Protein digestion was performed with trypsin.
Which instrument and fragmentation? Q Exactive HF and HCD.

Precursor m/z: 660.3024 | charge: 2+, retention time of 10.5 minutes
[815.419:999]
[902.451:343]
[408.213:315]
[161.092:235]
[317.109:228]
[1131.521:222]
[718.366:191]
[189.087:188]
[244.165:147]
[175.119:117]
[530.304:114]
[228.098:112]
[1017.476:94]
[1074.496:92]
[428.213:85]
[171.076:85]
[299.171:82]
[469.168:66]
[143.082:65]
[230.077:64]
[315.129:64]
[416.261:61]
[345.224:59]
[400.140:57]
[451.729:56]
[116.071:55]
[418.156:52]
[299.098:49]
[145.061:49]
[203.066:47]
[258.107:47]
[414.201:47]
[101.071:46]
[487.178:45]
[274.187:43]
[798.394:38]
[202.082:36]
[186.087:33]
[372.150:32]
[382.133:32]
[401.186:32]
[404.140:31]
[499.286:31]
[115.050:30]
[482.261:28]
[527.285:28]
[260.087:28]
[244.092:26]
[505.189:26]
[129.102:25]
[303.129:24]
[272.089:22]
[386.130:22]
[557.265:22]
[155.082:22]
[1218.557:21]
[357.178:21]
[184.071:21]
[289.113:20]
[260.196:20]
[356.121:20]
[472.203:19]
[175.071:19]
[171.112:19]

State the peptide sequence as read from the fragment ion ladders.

At charge 2+, a precursor m/z of 660.3024 gives a neutral mass of 1318.590 Da.

Reading from the C-terminal end, the y series starts at water plus a proton (19.018):
y1 175.119: +156.101 = R
y2 274.187: +99.068 = V
y3 345.224: +71.037 = A
y4 416.261: +71.037 = A
y5 530.304: +114.043 = N
y7 718.366: +188.062 = a gap that could be G + M, or S + T
y8 815.419: +97.053 = P
y9 902.451: +87.032 = S
y10 1017.476: +115.025 = D
y11 1074.496: +57.020 = G
y12 1131.521: +57.025 = G
y13 1218.557: +87.036 = S
What is left from the last y ion to MH+: 101.04 = T

b ladder from the N-terminus, baseline proton = 1.007:
b2 189.087: +188.080 = a gap that could be G + M, or S + T
b? 303.129: +114.042 = tentatively N, or G + G
b? 418.156: +115.027 = D
b? 505.189: +87.033 = S

So far the sequence reads TSGGDSP[gap 188.062]NAAVR, with masses in place of the unread parts.

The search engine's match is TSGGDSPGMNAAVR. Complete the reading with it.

- GM: calculated 188.062, observed 188.062
Total: 1318.594 Da calculated, 1318.590 Da from the precursor.

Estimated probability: 0.99
Fragment annotation: [(815.419, "y8"), (902.451, "y9"), (408.213, "y8++"), (161.092, "a2"), (317.109, "internal-SGGD"), (1131.521, "y12"), (718.366, "y7"), (189.087, "b2"), (175.119, "y1"), (530.304, "y5"), (228.098, "b3-H2O"), (1017.476, "y10"), (1074.496, "y11"), (171.076, "b2-H2O"), (143.082, "internal-AA"), (230.077, "internal-GGD"), (416.261, "y4"), (345.224, "y3"), (451.729, "y9++"), (418.156, "b5"), (145.061, "internal-SG"), (203.066, "internal-DS"), (487.178, "b6-H2O"), (274.187, "y2"), (798.394, "y8-NH3"), (202.082, "internal-SGG"), (186.087, "internal-NA"), (115.050, "internal-GG"), (260.087, "internal-GDS"), (505.189, "b6"), (303.129, "b4"), (155.082, "internal-PG"), (1218.557, "y13"), (184.071, "internal-SGG-H2O"), (175.071, "internal-DS-CO"), (171.112, "internal-AV")]